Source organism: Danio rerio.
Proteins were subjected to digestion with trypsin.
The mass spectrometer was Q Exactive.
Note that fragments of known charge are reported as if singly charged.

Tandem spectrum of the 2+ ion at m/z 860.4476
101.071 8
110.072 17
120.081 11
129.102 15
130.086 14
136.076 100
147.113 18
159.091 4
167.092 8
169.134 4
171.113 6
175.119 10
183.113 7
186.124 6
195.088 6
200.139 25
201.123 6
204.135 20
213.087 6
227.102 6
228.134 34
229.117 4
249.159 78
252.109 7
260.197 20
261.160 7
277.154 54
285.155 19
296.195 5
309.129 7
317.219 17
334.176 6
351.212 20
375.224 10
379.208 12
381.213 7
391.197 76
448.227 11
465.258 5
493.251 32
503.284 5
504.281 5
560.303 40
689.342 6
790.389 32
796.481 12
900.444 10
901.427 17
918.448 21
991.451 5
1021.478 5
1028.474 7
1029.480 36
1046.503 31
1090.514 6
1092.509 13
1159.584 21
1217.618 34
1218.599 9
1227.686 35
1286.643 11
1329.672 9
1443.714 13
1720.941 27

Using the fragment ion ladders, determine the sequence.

From precursor m/z 860.4476 and charge 2+, the neutral mass comes to 1718.881 Da.

y series, read from the C-terminus, starting from water plus a proton (19.018):
y1 147.113: +128.095 = K
y2 260.197: +113.084 = L/I
y3 375.224: +115.027 = D
y4 503.284: +128.060 = Q
y5 560.303: +57.019 = G
y6 689.342: +129.039 = E
y7 790.389: +101.047 = T
y8 918.448: +128.059 = Q
y9 1046.503: +128.055 = Q
y10 1159.584: +113.081 = L/I
Subtracting the last y ion from MH+: 560.30 = residues not identified by this step

b ladder as read from the N-terminus, with a proton (1.007) as the base:
b2 277.154: +276.147 = a gap that may be L/I + Y (this step gives no order)
b3 391.197: +114.043 = N
b4 504.281: +113.084 = L/I
b(n) 1217.618: +713.337 = residues not identified by this step

Given the precursor mass, the b ion at 504.281 and the y ion at 1159.584 break bonds that are 57.03 apart: G

Reading, N- to C-terminus: [276.147 Da]NLGLQQTEGQDLK (unresolved stretches are given as masses). Each L may be isoleucine.

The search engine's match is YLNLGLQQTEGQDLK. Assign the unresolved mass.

YL weighs 276.147, for the gap of 276.147.
Total: 1718.884 Da calculated, 1718.881 Da from the precursor.

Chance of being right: 99%
Assigned peaks: 136.076 = imm Y, 249.159 = a2, 391.197 = b3, 277.154 = b2, 560.303 = y5, 1029.480 = y9-NH3, 228.134 = int(LN), 1217.618 = b11, 790.389 = y7, 1046.503 = y9, 200.139 = int(LN-CO), 1159.584 = y10, 918.448 = y8, 260.197 = y2, 285.155 = int(NLG), 147.113 = y1, 901.427 = y8-NH3, 129.102 = y1-H2O, 130.086 = y1-NH3, 375.224 = y3, 900.444 = y8-H2O, 101.071 = imm Q, 689.342 = y6, 201.123 = int(DL-CO), 171.113 = int(LG), 504.281 = b4, 503.284 = y4, 229.117 = int(DL)